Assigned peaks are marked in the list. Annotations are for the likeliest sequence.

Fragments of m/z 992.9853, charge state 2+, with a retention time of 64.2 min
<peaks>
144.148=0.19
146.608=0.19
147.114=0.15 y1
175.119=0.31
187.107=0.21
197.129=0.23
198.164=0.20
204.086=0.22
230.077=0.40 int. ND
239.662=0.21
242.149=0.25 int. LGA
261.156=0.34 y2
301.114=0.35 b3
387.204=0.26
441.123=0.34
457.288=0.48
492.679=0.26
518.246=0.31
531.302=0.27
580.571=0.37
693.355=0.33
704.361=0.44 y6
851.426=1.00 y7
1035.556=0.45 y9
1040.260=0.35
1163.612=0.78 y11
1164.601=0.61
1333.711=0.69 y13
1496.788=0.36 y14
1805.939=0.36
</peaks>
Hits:
#1 ANDSTYGLGAAIFTNDINK, probability 0.99
Cleavages seen: 9 of 18
Taxon: Elysia crispata
Precursor neutral mass: 1983.956 Da

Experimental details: Taxon: Elysia crispata. Recorded for this sample: material: mucus; time: adult. Digestion of the proteins employed trypsin. The instrument was Q Exactive, and the fragmentation method was HCD.